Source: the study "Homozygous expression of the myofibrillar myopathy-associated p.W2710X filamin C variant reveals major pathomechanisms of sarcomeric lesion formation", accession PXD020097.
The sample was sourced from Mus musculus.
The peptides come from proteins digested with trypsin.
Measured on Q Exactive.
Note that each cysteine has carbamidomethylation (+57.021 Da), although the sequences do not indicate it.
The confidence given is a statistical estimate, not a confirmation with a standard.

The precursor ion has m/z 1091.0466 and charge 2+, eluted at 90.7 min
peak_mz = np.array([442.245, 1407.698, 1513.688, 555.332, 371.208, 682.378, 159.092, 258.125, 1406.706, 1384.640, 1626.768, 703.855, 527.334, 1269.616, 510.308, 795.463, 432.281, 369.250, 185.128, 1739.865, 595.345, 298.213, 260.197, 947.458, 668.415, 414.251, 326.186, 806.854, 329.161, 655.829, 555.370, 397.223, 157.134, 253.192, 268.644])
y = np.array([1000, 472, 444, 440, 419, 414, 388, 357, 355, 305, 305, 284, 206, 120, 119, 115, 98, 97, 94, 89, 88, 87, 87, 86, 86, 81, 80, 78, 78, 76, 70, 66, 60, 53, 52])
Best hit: LAWALIEDNCEALSYTAIK
Posterior probability: 99%
Also possible: none close
Modifications: only the fixed ones
Molecular formula: C98H153N23O31S
Share of listed intensity explained: 74%
Cleavages seen: 12 of 18
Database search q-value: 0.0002
Source protein: Titin (Ttn, A2ASS6)
Position in protein: 29886-29904
Neutral mass: 2180.079 Da
Labelled peaks: 157.134: a2, 159.092: imm W, 185.128: b2, 258.125: int AW, 260.197: y2, 298.213: int ALI, 329.161: int AWA, 371.208: b3, 414.251: a4, 432.281: y4, 442.245: b4, 527.334: a5, 555.332: b5, 595.345: y5, 668.415: b6, 682.378: y6, 795.463: y7, 1269.616: y11, 1384.640: y12, 1513.688: y13, 1626.768: y14, 1739.865: y15